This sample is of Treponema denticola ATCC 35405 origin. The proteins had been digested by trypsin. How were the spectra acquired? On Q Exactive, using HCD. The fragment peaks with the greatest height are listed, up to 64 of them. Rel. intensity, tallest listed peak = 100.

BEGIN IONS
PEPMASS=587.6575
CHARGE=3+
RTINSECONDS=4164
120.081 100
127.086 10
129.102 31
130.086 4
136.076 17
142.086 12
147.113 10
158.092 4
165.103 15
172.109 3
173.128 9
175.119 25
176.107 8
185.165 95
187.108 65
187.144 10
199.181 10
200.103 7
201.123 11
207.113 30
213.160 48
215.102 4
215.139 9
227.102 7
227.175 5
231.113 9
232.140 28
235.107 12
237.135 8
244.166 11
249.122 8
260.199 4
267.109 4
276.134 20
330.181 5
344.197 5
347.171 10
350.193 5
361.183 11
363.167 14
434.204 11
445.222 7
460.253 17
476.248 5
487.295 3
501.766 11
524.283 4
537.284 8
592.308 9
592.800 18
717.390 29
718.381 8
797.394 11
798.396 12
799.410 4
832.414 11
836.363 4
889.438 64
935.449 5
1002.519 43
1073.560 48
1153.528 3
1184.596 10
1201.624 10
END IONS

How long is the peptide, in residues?
16 residues long.

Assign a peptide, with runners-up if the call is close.
1. VLLSFQALGDEKVEGR (confidence 99%)

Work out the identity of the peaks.
120.08 (immonium F) | 185.17 (a2) | 889.44 (y8) | 1073.56 (y10) | 213.16 (b2) | 1002.52 (y9) | 207.11 (int. SF-CO) | 717.39 (y6) | 232.14 (y2) | 175.12 (y1) | 276.13 (int. FQ) | 592.80 (y11-NH3++) | 460.25 (y4) | 363.17 (int. SFQ) | 235.11 (int. SF) | 361.18 (y3) | 434.20 (int. SFQA) | 201.12 (int. LS) | 832.41 (y7) | 501.77 (y9++) | 199.18 (int. LL-CO) | 347.17 (int. FQA) | 1201.62 (y11) | 1184.60 (y11-NH3) | 592.31 (y11-H2O++) | 173.13 (int. LS-CO) | 537.28 (y10++) | 200.10 (int. QA) | 445.22 (y8++) | 227.18 (int. LL) | 476.25 (int. LSFQ) | 350.19 (y6-H2O++) | 158.09 (y1-NH3) | 172.11 (int. QA-CO)

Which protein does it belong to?
Efflux transporter, RND family, MFP subunit (TDE_2284, Q73KD4), residues 198 to 213.

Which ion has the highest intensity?
m/z 120.081 is assigned as immonium F, that is, the immonium ion of phenylalanine.

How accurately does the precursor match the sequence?
Referenced to the computed m/z of 587.6562, the error is +2.2 ppm.